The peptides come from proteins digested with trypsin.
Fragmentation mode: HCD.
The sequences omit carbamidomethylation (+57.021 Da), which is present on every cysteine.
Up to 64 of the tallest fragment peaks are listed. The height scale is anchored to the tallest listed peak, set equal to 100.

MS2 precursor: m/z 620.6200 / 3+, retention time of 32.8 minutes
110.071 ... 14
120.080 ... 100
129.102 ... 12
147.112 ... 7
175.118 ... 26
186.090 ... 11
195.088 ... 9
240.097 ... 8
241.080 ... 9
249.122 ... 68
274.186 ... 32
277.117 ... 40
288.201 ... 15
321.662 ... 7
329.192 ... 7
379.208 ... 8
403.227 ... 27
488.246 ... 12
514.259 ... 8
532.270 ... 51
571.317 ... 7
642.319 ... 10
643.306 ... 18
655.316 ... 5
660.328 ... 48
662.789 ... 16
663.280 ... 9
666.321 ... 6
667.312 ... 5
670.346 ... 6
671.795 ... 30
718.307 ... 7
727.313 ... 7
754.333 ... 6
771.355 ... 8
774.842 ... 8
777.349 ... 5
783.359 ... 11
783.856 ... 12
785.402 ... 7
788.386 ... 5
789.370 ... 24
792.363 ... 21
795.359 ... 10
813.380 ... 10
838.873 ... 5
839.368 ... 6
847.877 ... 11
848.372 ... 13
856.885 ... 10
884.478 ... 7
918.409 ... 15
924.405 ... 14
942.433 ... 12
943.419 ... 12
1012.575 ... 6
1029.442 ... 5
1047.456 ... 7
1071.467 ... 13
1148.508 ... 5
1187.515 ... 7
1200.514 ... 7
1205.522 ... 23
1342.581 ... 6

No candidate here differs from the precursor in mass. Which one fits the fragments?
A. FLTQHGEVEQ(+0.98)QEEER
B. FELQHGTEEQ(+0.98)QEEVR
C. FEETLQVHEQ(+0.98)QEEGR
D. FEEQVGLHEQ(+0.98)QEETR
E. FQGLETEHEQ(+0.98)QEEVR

Answer: B
b and y ions matched in the spectrum: 4 for A, 20 for B, 4 for C, 4 for D and 11 for E.

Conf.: 90%
Fragment assignments: {"110.071": "immonium H", "120.080": "immonium F", "175.118": "y_1+", "195.088": "int(HG)", "249.122": "a_2+", "274.186": "y_2+", "277.117": "b_2+", "321.662": "y_5-H2O++", "379.208": "int(LQH)", "403.227": "y_3+", "514.259": "y_4-H2O+", "532.270": "y_4+", "642.319": "y_5-H2O+", "643.306": "y_5-NH3+", "655.316": "b_5+", "660.328": "y_5+", "662.789": "y_11-H2O++", "663.280": "y_11-NH3++", "671.795": "y_11++", "727.313": "y_12-NH3++", "771.355": "y_6-H2O+", "783.359": "y_13-H2O++", "783.856": "y_13-NH3++", "789.370": "y_6+", "792.363": "y_13++", "813.380": "b_7+", "847.877": "y_14-H2O++", "848.372": "y_14-NH3++", "856.885": "y_14++", "918.409": "y_7+", "942.433": "b_8+", "1029.442": "y_8-H2O+", "1047.456": "y_8+", "1071.467": "b_9+", "1148.508": "y_9+", "1187.515": "y_10-H2O+", "1200.514": "b_10+", "1205.522": "y_10+", "1342.581": "y_11+"}